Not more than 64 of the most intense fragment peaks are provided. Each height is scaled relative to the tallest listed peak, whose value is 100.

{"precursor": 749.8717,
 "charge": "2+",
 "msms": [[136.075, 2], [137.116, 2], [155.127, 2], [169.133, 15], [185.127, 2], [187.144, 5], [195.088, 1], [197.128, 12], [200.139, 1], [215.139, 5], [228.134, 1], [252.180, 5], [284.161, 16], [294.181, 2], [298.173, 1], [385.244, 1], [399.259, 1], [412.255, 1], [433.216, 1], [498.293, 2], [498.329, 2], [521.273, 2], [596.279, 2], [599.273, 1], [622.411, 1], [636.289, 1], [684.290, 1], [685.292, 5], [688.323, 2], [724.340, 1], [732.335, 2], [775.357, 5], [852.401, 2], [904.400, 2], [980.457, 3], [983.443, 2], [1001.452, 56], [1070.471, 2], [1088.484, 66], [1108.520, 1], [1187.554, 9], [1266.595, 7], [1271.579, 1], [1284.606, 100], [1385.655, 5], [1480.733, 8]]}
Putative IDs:
- LTPVSPESSSTEEK[+8.0142] [99%]
Modifications: a heavy SILAC label on K14
Molecular formula: C56[13C]6H103N13[15N]2O27
Monoisotopic mass: 1497.7290 Da
Bond coverage: 9 of 13
Protein: Sequestosome-1 (SQSTM1, Q13501)
Protein positions: 268-281
Protein's organism: Homo sapiens
Observed mass: 1497.729 Da
Residues whose order the peaks leave open: S9-E13
Explained peaks: 1284.606 y12, 1088.484 y10, 1001.452 y9, 284.161 internal PVS, 197.128 b2-H2O, 1187.554 y11, 1266.595 y12-H2O, 775.357 y7, 215.139 b2, 1385.655 y13, 187.144 a2, 904.400 y8, 498.293 b5, 688.323 y6, 983.443 y9-H2O, 137.116 y1-H2O, 1070.471 y10-H2O, 155.127 y1, 294.181 b3-H2O

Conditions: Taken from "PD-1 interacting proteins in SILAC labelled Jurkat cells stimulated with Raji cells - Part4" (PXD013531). Species of origin: Homo sapiens. Conditions of this sample: strain: Jurkat T cells with heavy-labelled Raji B cells; material: PD-1-OST affinity-purified complexes from cell lysate; extract: Strep-Tactin affinity purification. Digestion enzyme: trypsin. MS used: Orbitrap Fusion Lumos. Peaks come from MaxQuant's processed lists, in which most multiply charged fragments are given as 1+.